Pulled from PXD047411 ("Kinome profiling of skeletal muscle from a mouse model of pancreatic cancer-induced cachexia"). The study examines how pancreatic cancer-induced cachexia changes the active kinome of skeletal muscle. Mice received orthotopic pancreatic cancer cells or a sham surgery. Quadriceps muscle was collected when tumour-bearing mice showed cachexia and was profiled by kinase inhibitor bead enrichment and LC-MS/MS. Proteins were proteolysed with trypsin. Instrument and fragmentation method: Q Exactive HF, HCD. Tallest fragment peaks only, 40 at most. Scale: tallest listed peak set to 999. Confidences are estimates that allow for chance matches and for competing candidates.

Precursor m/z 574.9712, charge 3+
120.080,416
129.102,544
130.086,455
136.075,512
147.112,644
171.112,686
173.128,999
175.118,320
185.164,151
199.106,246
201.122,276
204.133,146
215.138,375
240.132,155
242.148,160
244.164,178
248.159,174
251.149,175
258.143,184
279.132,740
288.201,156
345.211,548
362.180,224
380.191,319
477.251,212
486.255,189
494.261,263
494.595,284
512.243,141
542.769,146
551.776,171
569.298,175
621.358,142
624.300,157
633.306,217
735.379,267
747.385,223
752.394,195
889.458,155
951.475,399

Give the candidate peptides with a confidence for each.
ELHIQNVHMYLPTK - firm

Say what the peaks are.
129.102 y1-H2O, 130.086 y1-NH3, 136.075 Imm-Y, 147.112 y1, 171.112 internal PT-CO, 199.106 internal PT, 215.138 a2, 242.148 internal IQ, 248.159 y2, 251.149 internal LH, 345.211 y3, 362.180 b3-H2O, 380.191 b3, 477.251 b8-H2O^2+, 486.255 b8^2+, 494.261 y12^3+, 494.595 y12^3+ iso1, 542.769 b9-H2O^2+, 551.776 b9^2+, 569.298 p-NH3^3+, 621.358 y5, 624.300 b10-H2O^2+, 633.306 b10^2+, 735.379 b6, 752.394 y6, 889.458 y7